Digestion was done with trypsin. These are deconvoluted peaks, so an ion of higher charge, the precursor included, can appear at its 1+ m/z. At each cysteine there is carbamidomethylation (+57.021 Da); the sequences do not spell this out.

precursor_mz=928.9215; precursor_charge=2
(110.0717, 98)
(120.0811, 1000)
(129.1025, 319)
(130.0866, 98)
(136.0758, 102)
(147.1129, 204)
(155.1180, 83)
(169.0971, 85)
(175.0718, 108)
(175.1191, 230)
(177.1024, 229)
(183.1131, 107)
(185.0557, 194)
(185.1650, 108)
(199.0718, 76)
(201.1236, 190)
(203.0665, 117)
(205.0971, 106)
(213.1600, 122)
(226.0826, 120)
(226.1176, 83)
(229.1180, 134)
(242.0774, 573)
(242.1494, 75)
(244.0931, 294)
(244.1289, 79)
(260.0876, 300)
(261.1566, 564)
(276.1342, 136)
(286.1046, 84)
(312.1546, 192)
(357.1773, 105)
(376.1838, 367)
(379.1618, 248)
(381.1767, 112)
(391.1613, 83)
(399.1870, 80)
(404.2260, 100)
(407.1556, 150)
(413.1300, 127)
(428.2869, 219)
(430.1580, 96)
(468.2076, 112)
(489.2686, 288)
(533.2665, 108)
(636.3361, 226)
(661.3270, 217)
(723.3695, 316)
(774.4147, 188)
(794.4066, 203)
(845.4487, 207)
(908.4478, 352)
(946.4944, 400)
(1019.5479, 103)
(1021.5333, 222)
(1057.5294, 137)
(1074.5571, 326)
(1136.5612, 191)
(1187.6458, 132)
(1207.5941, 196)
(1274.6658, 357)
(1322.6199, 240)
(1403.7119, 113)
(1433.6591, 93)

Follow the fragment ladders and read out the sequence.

At charge 2+, a precursor m/z of 928.9215 gives a neutral mass of 1855.828 Da.

From a start of water plus a proton (19.018), the y ions read from the C-terminal end:
y1 147.1129: +128.0951 = K
y2 261.1566: +114.0437 = N
y3 376.1838: +115.0272 = D
y4 489.2686: +113.0848 = L/I
y5 636.3361: +147.0675 = F
y6 723.3695: +87.0334 = S
y7 794.4066: +71.0371 = A
y8 908.4478: +114.0412 = N
y9 1021.5333: +113.0855 = L/I
y10 1136.5612: +115.0279 = D
y11 1207.5941: +71.0329 = A
y12 1322.6199: +115.0258 = D
Spacing between the final y ion and MH+: 534.22 = a gap, not read here

b series | from N-terminus | start H+ (1.007):
b2 203.0665: +202.0592 = possibly A + M, or D + S (order not shown)
b3 260.0876: +57.0211 = G
b4 407.1556: +147.0680 = F

From b 407.1556, y 1322.6199 and the neutral mass: 128.07 = Q

These steps get as far as <202.0592>GFQDADLNASFLDNK, leaving the gaps open. Read L as L or I.

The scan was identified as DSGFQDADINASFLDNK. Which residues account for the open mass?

Gap 202.0592 -> DS (202.059)
Calculated mass 1855.822 Da; observed 1855.828 Da.

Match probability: 0.99
Fragment ions: y1 +K at 147.1129, y2 +N at 261.1566, y3 +D at 376.1838, y4 +L at 489.2686, y5 +F at 636.3361, y6 +S at 723.3695, y7 +A at 794.4066, y8 +N at 908.4478, y9 +I at 1021.5333, y10 +D at 1136.5612, y11 +A at 1207.5941, y12 +D at 1322.6199, b2 +DS at 203.0665, b3 +G at 260.0876, b4 +F at 407.1556, y1-H2O at 129.1025, y1-NH3 at 130.0866, y2-NH3 at 244.1289, y13-NH3 at 1433.6591, b2-H2O at 185.0557, b3-H2O at 242.0774, a2 at 175.0718, a4 at 379.1618, int(GF-CO) at 177.1024, int(DI-CO) at 201.1236, int(GF) at 205.0971, int(DI) at 229.1180, int(QD) at 244.0931, int(FQ) at 276.1342, int(FQD) at 391.1613, int(QDAD) at 430.1580, imm(F) at 120.0811